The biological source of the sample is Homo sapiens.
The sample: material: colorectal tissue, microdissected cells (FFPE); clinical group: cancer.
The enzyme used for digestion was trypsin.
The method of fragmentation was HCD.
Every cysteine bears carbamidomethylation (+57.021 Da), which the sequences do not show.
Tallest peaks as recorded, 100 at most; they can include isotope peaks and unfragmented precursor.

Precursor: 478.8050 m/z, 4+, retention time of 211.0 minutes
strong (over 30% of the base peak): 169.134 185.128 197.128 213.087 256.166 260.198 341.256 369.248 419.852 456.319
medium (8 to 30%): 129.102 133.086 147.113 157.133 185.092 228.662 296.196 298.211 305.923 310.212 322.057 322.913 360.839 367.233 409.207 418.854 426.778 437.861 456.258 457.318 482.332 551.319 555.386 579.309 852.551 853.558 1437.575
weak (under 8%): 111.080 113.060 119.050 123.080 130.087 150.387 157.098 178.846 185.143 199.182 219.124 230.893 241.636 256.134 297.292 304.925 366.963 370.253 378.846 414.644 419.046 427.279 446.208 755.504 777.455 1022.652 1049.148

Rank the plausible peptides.
LAAIIPDPVVAPSIVPVLK
P(correct): 99%

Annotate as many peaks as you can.
  147.113 y(1)
  260.198 y(2)
  456.319 y(4)
  228.662 y(4)++
  555.386 y(5)
  755.504 y(7)
  852.551 y(8)
  426.778 y(8)++
  1022.652 y(10)
  185.128 b(2)
  256.166 b(3)
  369.248 b(4)
  482.332 b(5)
  129.102 y(1)-H2O
  130.087 y(1)-NH3
  341.256 y(3)-H2O
  157.133 a(2)
  157.098 int(PS-CO)
  169.134 int(PV-CO)
  185.092 int(PS)
  197.128 int(PV)
  213.087 int(PD)
  296.196 int(PVV)
  298.211 int(AII)
  310.212 int(IVP)
  367.233 int(PVVA)
  409.207 int(PDPV)
  551.319 int(PVVAPS)
  579.309 int(PDPVVA)
  370.253 b(4) 13C
  427.279 y(8)++ 13C
  457.318 y(4) 13C
  853.558 y(8) 13C

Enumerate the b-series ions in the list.
b2, b3, b4 and b5.

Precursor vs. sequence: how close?
That is an error of +5.2 ppm, since the calculated m/z is 478.8025.